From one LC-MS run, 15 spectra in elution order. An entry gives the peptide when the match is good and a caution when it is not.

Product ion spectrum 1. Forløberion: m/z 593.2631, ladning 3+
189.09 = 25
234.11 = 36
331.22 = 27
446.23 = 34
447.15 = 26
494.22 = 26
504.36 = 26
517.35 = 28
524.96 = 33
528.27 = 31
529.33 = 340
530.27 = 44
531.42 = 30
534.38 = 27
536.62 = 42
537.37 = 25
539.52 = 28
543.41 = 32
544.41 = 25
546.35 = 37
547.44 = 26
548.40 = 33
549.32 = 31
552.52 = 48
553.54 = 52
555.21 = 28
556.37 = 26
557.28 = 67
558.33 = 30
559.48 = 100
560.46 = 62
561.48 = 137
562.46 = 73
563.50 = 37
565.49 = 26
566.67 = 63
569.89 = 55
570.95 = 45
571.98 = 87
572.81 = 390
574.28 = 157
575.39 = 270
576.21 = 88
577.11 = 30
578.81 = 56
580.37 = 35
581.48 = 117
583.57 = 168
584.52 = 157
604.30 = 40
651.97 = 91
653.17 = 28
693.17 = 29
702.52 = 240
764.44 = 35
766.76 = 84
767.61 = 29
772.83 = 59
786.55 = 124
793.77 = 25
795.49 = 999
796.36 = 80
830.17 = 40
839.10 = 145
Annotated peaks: b2 = 189.09; y2 = 234.11; y6 = 604.30; y12++ = 651.97; y13++ = 702.52; y14++ = 766.76; y15-H2O++ = 786.55; y15++ = 795.49; y16++ = 839.10
Call: TSGETTQ(+0.98)THTEPTGDSK
Probability correct: 90%
Theoretical neutral mass: 1776.7650 Da
Explained intensity: 33%
Measured neutral mass: 1776.767 Da

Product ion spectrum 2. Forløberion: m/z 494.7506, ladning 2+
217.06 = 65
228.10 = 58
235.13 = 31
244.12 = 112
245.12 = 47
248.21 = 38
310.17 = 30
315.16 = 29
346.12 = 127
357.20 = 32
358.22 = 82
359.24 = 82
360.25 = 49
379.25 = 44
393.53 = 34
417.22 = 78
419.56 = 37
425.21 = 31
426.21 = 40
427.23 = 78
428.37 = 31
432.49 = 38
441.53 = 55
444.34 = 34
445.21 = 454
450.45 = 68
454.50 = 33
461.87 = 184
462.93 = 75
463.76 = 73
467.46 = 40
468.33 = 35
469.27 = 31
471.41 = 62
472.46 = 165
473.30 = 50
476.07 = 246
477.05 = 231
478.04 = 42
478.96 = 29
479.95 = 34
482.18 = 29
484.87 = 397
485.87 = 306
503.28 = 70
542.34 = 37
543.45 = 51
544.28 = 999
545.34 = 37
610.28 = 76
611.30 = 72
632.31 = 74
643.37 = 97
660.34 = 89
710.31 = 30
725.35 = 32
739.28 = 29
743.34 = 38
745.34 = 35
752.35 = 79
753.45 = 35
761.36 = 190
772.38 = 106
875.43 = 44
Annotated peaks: b2 = 228.10; y2 = 244.12; y3 = 315.16; b3 = 357.20; y5 = 503.28; y6 = 632.31; y7-H2O = 743.34; b7 = 745.34; y7 = 761.36; y8 = 875.43
Call: LNQ(+0.98)ESTAPK
Probability correct: 98%
Theoretical neutral mass: 987.4873 Da
Explained intensity: 11%
Measured neutral mass: 987.487 Da

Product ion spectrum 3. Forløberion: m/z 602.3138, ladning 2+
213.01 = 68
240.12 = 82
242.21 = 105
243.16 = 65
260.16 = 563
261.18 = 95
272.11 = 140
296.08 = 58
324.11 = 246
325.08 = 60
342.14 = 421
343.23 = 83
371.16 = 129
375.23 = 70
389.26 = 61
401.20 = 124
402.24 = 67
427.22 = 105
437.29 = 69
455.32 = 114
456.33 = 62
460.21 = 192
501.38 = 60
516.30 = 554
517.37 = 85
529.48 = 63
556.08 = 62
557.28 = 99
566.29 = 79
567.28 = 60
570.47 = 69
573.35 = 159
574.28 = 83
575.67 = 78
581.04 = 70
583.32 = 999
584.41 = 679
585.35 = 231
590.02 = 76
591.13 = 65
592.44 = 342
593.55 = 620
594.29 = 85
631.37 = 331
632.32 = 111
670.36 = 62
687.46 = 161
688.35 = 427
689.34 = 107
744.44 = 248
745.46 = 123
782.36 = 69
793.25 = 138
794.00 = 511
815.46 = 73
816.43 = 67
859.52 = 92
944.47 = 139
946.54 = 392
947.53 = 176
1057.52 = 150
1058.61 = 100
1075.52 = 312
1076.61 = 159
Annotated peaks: b2-H2O = 240.12; y2-H2O = 242.21; y2 = 260.16; y3-NH3 = 371.16; b4 = 460.21; y5 = 516.30; y5 isotope = 517.37; b5 = 573.35; precursor-H2O++ = 593.55; y6 = 631.37; y6 isotope = 632.32; b6-H2O = 670.36; b6 = 688.35; b6 isotope = 689.34; y7 = 744.44; y7 isotope = 745.46; b8 = 816.43; y8 = 859.52; b9 = 944.47; y9 = 946.54; y9 isotope = 947.53; b10 = 1057.52; b10 isotope = 1058.61; y10 = 1075.52; y10 isotope = 1076.61
Call: KESDLN(+0.98)GAQIK
Probability correct: 95%
Theoretical neutral mass: 1202.6143 Da
Explained intensity: 47%
Measured neutral mass: 1202.613 Da

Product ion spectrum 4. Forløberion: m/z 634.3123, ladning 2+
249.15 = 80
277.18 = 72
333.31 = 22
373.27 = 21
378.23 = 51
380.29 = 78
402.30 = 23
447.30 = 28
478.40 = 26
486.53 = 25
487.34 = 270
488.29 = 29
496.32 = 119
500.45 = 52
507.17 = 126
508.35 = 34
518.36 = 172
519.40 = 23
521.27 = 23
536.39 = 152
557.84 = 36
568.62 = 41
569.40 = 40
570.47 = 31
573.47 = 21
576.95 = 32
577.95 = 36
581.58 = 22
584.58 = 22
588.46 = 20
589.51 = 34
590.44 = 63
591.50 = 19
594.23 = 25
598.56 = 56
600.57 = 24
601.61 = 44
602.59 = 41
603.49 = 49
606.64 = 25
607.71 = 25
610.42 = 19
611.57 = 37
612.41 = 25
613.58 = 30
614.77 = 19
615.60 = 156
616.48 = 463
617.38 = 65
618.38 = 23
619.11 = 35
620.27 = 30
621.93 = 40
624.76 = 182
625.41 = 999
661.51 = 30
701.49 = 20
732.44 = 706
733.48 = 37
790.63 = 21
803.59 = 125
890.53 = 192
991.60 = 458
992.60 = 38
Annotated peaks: b2 = 277.18; y3 = 333.31; b3 = 378.23; b4-H2O = 447.30; y10-H2O++ = 487.34; y10++ = 496.32; b5-H2O = 518.36; b5-H2O isotope = 519.40; y5 = 521.27; b5 = 536.39; precursor-H2O++ = 625.41; y7 = 732.44; y7 isotope = 733.48; y8 = 803.59; y9 = 890.53; y10 = 991.60; y10 isotope = 992.60
Call: LYTSAPNTSQ(+0.98)GK
Probability correct: 95%
Theoretical neutral mass: 1266.6092 Da
Explained intensity: 59%
Measured neutral mass: 1266.610 Da

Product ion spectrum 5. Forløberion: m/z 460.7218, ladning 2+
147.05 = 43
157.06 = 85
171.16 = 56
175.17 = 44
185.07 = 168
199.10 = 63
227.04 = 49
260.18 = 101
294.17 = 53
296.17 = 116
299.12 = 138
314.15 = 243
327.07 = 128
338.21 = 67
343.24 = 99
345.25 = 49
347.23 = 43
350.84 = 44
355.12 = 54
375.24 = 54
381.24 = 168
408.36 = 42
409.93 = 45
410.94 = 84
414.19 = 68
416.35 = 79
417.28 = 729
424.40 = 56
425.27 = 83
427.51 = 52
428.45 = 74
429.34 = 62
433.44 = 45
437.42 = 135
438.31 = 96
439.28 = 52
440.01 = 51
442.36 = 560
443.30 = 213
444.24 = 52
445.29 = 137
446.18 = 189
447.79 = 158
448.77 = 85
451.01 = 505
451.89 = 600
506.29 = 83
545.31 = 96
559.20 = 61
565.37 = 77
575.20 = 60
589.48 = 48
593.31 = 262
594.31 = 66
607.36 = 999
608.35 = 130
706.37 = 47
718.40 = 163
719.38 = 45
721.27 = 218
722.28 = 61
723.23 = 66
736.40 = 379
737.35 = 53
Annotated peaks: y1 = 147.05; a2 = 157.06; b2 = 185.07; y2 = 294.17; b3-H2O = 296.17; b3 = 314.15; y3 = 381.24; y7++ = 417.28; precursor-H2O++ = 451.89; y5 = 607.36; y5 isotope = 608.35; y6-H2O = 718.40; y6 = 736.40; y6 isotope = 737.35
Call: SPQ(+0.98)PESFK
Probability correct: 99%
Theoretical neutral mass: 919.4287 Da
Explained intensity: 44%
Measured neutral mass: 919.429 Da

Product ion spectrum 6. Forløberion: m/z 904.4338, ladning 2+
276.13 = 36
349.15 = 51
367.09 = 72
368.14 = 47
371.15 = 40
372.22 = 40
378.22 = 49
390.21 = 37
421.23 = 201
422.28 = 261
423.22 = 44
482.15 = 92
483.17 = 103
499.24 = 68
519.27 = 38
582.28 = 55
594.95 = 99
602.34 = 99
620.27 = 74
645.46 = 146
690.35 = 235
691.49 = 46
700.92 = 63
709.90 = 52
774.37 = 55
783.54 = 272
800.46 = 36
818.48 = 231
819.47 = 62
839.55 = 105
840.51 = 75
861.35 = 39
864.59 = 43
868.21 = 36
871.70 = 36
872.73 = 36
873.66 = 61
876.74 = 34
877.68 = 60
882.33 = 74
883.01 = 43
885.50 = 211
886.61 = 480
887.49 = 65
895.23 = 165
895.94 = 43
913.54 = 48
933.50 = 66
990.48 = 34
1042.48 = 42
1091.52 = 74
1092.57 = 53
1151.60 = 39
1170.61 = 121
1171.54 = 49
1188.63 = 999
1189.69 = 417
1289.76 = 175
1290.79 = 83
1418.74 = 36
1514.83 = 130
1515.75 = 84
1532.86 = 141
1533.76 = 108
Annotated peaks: y2 = 276.13; b3 = 390.21; b4 = 519.27; y11++ = 594.95; b5-H2O = 602.34; b5 = 620.27; y12++ = 645.46; y6 = 690.35; y6 isotope = 691.49; b7 = 774.37; y14++ = 783.54; y7-H2O = 800.46; y7 = 818.48; y7 isotope = 819.47; precursor-H2O++ = 895.23; y8 = 933.50; b9 = 990.48; y10 = 1091.52; y10 isotope = 1092.57; y11-H2O = 1170.61; y11 = 1188.63; y11 isotope = 1189.69; y12 = 1289.76; y12 isotope = 1290.79; y13 = 1418.74; b14-H2O = 1514.83; b14 = 1532.86; b14 isotope = 1533.76
Call: ELFQ(+0.98)TPGTDKPTTDEK
Probability correct: 99%
Theoretical neutral mass: 1806.8523 Da
Explained intensity: 58%
Measured neutral mass: 1806.853 Da

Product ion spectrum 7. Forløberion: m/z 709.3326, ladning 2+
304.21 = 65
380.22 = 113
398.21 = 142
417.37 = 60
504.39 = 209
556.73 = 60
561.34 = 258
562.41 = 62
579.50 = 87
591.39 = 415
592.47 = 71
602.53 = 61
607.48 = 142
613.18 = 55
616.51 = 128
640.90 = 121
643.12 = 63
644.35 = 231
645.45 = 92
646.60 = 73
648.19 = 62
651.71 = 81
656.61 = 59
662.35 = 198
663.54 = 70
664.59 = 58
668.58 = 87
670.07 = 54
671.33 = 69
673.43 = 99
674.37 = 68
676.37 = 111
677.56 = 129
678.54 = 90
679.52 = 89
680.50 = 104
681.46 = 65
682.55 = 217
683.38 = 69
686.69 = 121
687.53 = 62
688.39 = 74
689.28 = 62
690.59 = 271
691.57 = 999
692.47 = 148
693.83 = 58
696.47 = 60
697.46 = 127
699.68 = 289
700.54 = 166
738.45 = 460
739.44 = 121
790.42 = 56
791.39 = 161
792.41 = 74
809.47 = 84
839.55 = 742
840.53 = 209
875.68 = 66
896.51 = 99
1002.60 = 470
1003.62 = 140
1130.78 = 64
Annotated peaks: y2 = 304.21; b4-H2O = 398.21; y3 = 417.37; y4 = 504.39; b5-H2O = 561.34; y5 = 591.39; y5 isotope = 592.47; y10++ = 616.51; b6-H2O = 662.35; b6-H2O isotope = 663.54; b6 = 680.50; y6 = 738.45; y6 isotope = 739.44; b7-H2O = 809.47; y7 = 839.55; y7 isotope = 840.53; b8-H2O = 896.51; y8 = 1002.60; y8 isotope = 1003.62; y9 = 1130.78
Call: Q(+0.98)GTQYTFSSIER
Probability correct: 90%
Runners-up: QGTQ(+0.98)YTFSSIER [5%]
Theoretical neutral mass: 1416.6521 Da
Explained intensity: 43%
Measured neutral mass: 1416.651 Da

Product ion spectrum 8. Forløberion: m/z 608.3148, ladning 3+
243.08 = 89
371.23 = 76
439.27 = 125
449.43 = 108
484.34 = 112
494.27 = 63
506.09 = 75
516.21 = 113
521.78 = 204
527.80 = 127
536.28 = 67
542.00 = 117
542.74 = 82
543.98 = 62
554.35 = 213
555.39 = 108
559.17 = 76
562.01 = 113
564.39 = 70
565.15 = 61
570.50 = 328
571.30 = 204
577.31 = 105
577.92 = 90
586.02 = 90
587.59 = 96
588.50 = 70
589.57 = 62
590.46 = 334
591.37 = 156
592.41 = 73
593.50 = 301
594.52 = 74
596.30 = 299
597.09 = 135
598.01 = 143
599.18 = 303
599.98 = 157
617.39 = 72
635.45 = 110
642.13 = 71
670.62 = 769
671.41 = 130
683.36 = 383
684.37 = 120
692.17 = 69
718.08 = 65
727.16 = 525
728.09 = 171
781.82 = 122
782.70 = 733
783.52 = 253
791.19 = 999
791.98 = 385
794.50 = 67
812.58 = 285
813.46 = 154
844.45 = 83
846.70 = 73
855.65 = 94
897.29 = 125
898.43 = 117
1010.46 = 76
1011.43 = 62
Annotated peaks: b2 = 243.08; b3 = 371.23; b4 = 484.34; y4 = 516.21; y14+++ = 527.80; y9++ = 542.00; y10++ = 577.31; y5 = 617.39; y12++ = 670.62; y13++ = 727.16; y14++ = 791.19; y15++ = 855.65
Call: LQ(+0.98)QLGEAHQAETEVLR
Probability correct: 60%
Runners-up: LQQLGEAHQ(+0.98)AETEVLR [25%]; LQQ(+0.98)LGEAHQAETEVLR [10%]
Measured neutral mass: 1821.923 Da

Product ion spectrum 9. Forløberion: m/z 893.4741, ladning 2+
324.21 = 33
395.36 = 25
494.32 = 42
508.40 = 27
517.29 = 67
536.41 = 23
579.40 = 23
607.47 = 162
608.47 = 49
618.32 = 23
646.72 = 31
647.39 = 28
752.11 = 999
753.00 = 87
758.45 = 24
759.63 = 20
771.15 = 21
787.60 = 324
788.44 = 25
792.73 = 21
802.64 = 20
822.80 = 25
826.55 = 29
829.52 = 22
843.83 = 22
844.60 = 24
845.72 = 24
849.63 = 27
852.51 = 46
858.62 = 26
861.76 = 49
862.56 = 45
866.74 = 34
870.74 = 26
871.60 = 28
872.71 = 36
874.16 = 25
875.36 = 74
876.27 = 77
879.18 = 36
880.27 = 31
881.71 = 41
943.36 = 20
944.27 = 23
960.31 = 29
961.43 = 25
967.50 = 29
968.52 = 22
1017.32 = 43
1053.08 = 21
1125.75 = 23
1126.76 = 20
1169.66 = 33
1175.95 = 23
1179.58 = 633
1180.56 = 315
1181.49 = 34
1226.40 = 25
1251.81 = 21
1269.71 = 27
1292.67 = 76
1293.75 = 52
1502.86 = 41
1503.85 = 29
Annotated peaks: b5 = 494.32; y5 = 517.29; a6 = 579.40; b6 = 607.47; b6 isotope = 608.47; y6 = 618.32; y14++ = 752.11; y15++ = 787.60; y8 = 852.51; y9 = 967.50; y9 isotope = 968.52; y11 = 1179.58; y11 isotope = 1180.56; b12-H2O = 1251.81; b12 = 1269.71; y12 = 1292.67; y12 isotope = 1293.75; y14 = 1502.86; y14 isotope = 1503.85
Call: VLAPILPDN(+0.98)FSTPTGSR
Probability correct: 98%
Theoretical neutral mass: 1784.9309 Da
Explained intensity: 68%
Measured neutral mass: 1784.934 Da

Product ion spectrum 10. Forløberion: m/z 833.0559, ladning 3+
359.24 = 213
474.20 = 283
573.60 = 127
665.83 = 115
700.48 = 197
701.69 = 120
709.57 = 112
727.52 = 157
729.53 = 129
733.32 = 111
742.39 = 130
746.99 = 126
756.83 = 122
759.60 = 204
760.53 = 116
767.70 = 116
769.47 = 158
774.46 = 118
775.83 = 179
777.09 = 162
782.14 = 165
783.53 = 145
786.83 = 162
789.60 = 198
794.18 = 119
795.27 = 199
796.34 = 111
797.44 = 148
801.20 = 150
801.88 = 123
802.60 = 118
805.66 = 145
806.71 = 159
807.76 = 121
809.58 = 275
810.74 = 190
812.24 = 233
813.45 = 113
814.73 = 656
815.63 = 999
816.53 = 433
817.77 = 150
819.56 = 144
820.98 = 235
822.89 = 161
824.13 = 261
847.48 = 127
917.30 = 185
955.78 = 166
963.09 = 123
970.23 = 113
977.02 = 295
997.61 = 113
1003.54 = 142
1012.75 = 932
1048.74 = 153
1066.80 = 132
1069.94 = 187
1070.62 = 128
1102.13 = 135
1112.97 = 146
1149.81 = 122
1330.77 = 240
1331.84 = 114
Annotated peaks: y3 = 359.24; y4 = 474.20; b15++ = 665.83; b16++ = 709.57; y7-NH3 = 742.39; y7 = 759.60; y7 isotope = 760.53; b17-H2O++ = 782.14; b10 = 847.48; b21++ = 977.02; b22++ = 1012.75; b15 = 1330.77; b15 isotope = 1331.84
Call: M(+15.99)EAAGSAGGVVEAAISYTGDVADPSR
Probability correct: 90%
Theoretical neutral mass: 2496.1438 Da
Explained intensity: 24%
Measured neutral mass: 2496.146 Da
Termini: one end was not made by the enzyme

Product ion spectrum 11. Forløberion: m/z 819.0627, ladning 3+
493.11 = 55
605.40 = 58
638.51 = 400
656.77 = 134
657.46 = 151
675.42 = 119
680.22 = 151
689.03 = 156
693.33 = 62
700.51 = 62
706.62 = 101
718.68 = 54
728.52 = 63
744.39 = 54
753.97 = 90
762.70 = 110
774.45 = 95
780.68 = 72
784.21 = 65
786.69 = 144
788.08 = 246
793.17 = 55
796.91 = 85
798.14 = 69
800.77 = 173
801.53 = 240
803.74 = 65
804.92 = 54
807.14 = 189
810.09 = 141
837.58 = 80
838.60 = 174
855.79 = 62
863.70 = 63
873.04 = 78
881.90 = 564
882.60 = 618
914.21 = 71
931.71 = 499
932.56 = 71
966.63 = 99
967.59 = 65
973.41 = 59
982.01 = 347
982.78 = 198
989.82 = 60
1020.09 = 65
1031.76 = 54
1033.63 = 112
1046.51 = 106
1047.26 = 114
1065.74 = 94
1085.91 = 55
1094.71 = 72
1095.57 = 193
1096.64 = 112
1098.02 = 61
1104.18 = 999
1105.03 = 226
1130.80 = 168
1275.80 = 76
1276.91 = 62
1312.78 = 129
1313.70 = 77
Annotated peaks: b4 = 493.11; y11++ = 656.77; y5 = 675.42; b6 = 693.33; y12++ = 706.62; y6 = 774.45; y13++ = 788.08; y14++ = 838.60; y15++ = 881.90; y16++ = 931.71; y17++ = 982.01; y18++ = 1046.51; y19++ = 1104.18; y11 = 1312.78; y11 isotope = 1313.70
Call: TFDETVSTYVPLAQ(+0.98)QVEDFHK
Probability correct: 50%
Runners-up: TFDETVSTYVPLAQQ(+0.98)VEDFHK [45%]
Measured neutral mass: 2454.166 Da

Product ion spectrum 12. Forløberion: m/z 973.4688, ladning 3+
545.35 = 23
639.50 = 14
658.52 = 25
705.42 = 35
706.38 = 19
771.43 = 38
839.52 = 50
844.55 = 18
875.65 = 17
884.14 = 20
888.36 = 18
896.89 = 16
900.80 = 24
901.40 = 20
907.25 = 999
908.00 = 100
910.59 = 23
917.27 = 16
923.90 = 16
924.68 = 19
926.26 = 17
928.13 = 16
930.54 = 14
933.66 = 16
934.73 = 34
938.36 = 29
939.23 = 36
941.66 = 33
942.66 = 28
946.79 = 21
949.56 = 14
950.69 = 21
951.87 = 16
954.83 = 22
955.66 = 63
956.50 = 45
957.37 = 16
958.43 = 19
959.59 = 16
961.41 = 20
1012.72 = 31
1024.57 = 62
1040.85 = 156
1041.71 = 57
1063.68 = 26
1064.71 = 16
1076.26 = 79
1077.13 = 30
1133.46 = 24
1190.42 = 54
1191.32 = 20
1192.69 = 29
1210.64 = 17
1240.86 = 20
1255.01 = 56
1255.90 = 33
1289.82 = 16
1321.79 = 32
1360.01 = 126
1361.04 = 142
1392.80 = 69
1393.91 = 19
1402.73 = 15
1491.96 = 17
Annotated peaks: y7 = 705.42; y7 isotope = 706.38; y26+++ = 907.25; y18++ = 939.23; y19++ = 1012.72; b10-H2O = 1024.57; y20++ = 1040.85; y24++ = 1255.01; y26++ = 1360.01
Call: AQPLEDLAGFTELSETSGHTQ(+0.98)ESLTAGK
Probability correct: 45%
Runners-up: AQ(+0.98)PLEDLAGFTELSETSGHTQESLTAGK [5%]
Measured neutral mass: 2917.385 Da

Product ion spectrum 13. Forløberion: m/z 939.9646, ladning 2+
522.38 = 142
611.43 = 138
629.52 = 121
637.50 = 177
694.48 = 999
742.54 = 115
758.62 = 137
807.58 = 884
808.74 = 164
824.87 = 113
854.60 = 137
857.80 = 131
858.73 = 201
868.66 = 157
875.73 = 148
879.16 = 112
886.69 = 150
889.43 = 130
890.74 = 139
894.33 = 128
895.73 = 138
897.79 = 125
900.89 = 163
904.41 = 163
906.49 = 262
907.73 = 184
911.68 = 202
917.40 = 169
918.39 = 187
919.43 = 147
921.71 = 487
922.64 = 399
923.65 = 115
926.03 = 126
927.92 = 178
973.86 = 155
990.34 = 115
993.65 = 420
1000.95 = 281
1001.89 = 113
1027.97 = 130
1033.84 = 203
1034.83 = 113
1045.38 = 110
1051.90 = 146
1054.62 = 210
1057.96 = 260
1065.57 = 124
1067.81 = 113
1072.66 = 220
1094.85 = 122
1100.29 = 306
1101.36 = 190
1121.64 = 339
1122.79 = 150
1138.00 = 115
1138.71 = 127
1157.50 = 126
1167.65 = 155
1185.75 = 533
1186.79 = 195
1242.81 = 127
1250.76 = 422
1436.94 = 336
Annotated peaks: y4 = 522.38; b5-H2O = 611.43; b5 = 629.52; y5 = 637.50; y6 = 694.48; y7 = 807.58; y7 isotope = 808.74; y8 = 906.49; y9 = 993.65; b9-H2O = 1054.62; b9 = 1072.66; y10 = 1121.64; y10 isotope = 1122.79; b10-H2O = 1167.65; b10 = 1185.75; b10 isotope = 1186.79; b11 = 1242.81; y11 = 1250.76; y12 = 1436.94
Call: AEEIWQ(+0.98)QSVIGDYLAR
Probability correct: 90%
Runners-up: AEEIWQQ(+0.98)SVIGDYLAR [5%]
Theoretical neutral mass: 1877.9159 Da
Explained intensity: 45%
Measured neutral mass: 1877.915 Da

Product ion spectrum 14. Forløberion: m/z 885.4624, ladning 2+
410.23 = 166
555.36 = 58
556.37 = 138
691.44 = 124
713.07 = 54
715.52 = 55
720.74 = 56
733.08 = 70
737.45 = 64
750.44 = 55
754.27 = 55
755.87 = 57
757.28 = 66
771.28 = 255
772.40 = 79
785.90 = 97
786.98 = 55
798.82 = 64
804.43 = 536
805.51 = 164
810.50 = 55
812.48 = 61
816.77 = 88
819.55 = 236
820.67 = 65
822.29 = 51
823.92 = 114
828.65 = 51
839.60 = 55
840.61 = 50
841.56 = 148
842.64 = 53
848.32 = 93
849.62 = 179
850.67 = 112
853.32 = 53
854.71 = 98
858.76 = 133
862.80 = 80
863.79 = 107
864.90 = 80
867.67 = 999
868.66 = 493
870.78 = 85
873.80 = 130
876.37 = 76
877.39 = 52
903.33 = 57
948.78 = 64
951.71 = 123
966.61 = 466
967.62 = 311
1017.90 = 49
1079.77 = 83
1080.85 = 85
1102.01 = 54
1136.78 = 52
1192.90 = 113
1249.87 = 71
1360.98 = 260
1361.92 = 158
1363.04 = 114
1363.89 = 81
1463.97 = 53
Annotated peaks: b3 = 410.23; b6 = 691.44; b7 = 804.43; b7 isotope = 805.51; y8 = 819.55; y8 isotope = 820.67; y9-H2O = 948.78; b8 = 951.71; y9 = 966.61; y9 isotope = 967.62; y10 = 1079.77; b10 = 1136.78; y11 = 1192.90; b11 = 1249.87; y13 = 1360.98; y13 isotope = 1361.92; b13 = 1463.97
Call: M(+15.99)YVPALIFGQLLTSSN
Probability correct: 99%
Theoretical neutral mass: 1768.9070 Da
Explained intensity: 37%
Measured neutral mass: 1768.910 Da
Termini: one end was not made by the enzyme

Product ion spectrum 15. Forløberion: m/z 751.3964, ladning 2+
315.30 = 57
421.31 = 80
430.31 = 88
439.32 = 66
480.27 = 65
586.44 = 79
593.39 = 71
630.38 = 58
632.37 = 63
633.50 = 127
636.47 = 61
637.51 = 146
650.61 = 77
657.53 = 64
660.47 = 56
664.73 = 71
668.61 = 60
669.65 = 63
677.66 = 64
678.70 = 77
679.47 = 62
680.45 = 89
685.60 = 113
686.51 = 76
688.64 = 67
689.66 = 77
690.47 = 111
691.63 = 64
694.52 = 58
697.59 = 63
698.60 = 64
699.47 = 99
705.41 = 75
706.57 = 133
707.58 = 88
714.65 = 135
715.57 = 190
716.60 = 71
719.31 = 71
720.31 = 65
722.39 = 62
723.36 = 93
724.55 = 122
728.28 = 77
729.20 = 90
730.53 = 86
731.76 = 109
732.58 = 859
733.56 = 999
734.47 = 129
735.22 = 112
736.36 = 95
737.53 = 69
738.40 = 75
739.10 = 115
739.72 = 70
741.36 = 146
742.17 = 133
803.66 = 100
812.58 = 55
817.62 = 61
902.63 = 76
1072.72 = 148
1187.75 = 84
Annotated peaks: y3 = 315.30; y4 = 430.31; b4-H2O = 439.32; b5 = 586.44; y11++ = 637.51; y6 = 690.47; y6 isotope = 691.63; b6 = 699.47; y7 = 803.66; b7 = 812.58; b9 = 1072.72; b10 = 1187.75
Call: DLLDQ(+0.98)ILM(+15.99)LDPAK
Probability correct: 25%
Measured neutral mass: 1500.778 Da

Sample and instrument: Sample source (organism): Homo sapiens. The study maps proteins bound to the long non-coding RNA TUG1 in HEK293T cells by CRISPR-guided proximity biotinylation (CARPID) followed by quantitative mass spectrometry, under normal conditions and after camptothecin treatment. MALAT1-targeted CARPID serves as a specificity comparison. Sample details: strain: HEK293T; material: cells; treatment: bait: MALAT1-targeting guide RNA; method: CARPID proximity labelling, LC-MS/MS. Proteins were proteolysed with trypsin. The fragment scans are low resolution (about ±0.5 m/z).